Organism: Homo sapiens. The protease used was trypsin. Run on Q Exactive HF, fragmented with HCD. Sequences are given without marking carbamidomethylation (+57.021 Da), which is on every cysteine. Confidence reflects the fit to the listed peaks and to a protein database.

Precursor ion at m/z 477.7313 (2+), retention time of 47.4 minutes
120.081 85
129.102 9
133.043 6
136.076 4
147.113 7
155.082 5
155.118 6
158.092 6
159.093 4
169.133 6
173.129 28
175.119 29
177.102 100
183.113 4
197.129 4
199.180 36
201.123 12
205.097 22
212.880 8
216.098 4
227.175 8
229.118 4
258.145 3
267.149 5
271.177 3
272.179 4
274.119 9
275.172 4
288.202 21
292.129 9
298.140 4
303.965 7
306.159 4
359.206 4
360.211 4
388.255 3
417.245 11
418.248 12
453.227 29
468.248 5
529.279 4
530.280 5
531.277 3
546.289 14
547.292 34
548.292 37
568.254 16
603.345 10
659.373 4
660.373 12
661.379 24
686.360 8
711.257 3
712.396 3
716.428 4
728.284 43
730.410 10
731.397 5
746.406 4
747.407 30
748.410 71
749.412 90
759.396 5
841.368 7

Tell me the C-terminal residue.
Arginine (R).

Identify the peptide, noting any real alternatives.
LLCN[Deamidated]FMR
Confidence: 0.99

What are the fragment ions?
120.081 Imm-F, 133.043 Imm-C(cam), 158.092 y(1)-NH3, 175.119 y(1), 199.180 a(2), 227.175 b(2), 306.159 y(2), 359.206 a(3), 453.227 y(3), 568.254 y(4), 711.257 y(5)-NH3, 728.284 y(5), 841.368 y(6)

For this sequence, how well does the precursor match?
Calc. m/z 477.7304, error +1.8 ppm.

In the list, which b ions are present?
b2.

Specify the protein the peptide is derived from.
Proteasome subunit alpha type-1 (PSMA1, P25786), residues 83 to 89.

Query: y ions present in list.
y1, y2, y3, y4, y5 and y6.